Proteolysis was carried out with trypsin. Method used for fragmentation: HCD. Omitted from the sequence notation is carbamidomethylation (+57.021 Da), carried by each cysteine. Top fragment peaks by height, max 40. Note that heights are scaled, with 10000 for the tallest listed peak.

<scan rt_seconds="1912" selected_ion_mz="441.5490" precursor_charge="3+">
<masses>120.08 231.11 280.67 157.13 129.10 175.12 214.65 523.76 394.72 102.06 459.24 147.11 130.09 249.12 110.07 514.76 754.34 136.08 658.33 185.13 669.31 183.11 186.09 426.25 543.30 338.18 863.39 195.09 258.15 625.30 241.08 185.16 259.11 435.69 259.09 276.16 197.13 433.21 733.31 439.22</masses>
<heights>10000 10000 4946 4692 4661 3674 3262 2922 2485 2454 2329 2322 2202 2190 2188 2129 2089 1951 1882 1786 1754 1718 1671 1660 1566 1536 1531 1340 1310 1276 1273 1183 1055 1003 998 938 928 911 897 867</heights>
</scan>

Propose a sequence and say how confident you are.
{"EFEELDTQRR": "99%"}

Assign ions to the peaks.
y1 at 175.12, y4++ at 280.67, y5++ at 338.18, y6++ at 394.72, y7++ at 459.24, y8++ at 523.76, y4-NH3 at 543.30, y5-NH3 at 658.33, y8-H2O++ at 514.76, b2-H2O at 259.11, a1 at 102.06, a2 at 249.12, EE-H2O internal at 241.08, EE internal at 259.09, immonium F at 120.08

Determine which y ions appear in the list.
y1, y4, y5, y6, y7 and y8.

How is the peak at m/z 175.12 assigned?
The annotation at m/z 175.12 is y1, which stands for the last residue (R), charge 1+.

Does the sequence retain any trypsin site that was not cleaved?
The chain stayed uncut after R9, which makes 1.

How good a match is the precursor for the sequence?
That is an error of -0.8 ppm, since the calculated m/z is 441.5494.